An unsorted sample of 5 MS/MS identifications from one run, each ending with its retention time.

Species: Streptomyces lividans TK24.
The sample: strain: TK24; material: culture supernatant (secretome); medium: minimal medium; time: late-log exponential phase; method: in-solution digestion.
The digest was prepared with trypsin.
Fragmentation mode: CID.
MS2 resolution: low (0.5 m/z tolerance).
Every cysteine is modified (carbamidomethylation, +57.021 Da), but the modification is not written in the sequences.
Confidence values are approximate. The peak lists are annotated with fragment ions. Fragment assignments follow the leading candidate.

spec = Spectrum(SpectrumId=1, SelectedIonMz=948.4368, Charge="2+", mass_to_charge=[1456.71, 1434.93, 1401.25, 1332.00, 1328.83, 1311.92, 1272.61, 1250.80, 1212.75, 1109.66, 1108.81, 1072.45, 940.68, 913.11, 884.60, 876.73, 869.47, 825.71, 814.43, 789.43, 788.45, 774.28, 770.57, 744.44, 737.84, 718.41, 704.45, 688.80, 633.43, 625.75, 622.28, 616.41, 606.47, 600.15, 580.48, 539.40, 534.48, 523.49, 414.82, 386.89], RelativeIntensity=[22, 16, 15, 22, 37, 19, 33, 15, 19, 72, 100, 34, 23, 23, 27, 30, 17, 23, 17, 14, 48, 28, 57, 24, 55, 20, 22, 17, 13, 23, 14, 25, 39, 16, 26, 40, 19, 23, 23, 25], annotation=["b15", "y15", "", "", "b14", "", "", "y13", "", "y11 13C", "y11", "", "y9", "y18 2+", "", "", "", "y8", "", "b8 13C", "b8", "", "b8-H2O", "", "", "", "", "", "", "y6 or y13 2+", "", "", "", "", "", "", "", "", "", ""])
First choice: ATCESPAAPADEAGQPPAR
Reliability: near certain, 99%
Next best: nothing close
Retention time: 18.7 min

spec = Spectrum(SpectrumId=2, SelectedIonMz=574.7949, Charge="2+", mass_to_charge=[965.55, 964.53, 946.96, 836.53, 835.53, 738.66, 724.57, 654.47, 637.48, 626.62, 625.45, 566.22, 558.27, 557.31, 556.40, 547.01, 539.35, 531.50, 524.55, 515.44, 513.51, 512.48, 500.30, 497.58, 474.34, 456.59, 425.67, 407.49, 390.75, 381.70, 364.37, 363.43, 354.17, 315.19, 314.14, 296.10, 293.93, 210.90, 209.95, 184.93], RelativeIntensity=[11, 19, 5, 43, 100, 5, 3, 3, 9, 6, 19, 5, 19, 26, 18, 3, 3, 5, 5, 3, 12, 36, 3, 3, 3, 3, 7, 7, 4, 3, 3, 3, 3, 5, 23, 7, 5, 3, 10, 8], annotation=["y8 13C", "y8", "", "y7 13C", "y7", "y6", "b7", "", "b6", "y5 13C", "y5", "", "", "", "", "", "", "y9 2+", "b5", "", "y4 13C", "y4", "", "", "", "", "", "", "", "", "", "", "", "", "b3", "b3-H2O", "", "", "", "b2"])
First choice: SPEPILSYDK
Reliability: near certain, 99%
Next best: nothing close
Retention time: 22.2 min

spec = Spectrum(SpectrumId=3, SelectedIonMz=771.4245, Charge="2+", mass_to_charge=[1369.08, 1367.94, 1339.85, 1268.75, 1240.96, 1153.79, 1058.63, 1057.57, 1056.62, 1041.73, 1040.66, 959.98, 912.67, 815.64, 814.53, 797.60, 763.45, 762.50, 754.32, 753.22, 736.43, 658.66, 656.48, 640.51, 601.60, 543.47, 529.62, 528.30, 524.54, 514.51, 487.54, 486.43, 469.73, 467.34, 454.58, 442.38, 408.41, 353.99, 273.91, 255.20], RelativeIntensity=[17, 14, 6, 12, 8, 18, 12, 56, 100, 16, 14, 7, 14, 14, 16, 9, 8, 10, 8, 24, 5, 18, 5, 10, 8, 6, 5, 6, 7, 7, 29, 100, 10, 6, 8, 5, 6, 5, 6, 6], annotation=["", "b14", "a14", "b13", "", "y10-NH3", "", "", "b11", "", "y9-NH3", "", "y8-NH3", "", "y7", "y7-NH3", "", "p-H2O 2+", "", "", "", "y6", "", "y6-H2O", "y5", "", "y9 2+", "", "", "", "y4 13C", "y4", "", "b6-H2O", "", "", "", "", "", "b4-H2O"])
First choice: GGSAVLQDRGDLVVR
Reliability: near certain, 99%
Next best: nothing close
Retention time: 22.0 min

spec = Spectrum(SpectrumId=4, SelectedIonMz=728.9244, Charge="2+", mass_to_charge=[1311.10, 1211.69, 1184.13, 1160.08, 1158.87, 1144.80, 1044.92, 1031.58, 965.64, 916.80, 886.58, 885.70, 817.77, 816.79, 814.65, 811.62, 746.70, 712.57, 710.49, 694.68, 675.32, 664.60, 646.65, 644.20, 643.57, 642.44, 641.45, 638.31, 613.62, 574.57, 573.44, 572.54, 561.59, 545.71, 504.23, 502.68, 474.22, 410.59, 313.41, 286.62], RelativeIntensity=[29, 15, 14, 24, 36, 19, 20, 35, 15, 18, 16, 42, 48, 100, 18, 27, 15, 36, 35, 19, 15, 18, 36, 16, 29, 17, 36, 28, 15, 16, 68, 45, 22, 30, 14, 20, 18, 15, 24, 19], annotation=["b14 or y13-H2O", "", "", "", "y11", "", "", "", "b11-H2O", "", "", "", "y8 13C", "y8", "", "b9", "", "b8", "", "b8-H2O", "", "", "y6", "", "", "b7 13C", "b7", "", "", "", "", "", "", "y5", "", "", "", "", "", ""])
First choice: GAVADQVAVTATLIK
Reliability: near certain, 99%
Next best: nothing close
Retention time: 26.0 min

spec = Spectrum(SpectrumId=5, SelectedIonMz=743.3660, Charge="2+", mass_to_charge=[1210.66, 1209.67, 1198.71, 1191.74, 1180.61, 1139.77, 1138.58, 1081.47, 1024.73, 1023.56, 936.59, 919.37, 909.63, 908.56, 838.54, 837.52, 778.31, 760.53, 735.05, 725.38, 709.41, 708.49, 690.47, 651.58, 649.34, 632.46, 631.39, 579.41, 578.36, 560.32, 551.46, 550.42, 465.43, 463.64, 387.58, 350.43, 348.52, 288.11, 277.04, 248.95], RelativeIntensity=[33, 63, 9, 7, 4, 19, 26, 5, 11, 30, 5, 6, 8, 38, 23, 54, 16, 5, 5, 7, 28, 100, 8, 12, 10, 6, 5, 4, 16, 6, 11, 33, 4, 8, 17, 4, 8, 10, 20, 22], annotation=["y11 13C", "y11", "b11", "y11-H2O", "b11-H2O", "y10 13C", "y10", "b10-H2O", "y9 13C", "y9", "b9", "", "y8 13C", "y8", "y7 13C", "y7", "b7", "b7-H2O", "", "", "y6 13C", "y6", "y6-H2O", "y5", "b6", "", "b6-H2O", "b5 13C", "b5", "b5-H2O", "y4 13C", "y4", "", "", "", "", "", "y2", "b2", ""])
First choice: LYADDAEGTYVLR
Reliability: near certain, 99%
Next best: nothing close
Retention time: 23.9 min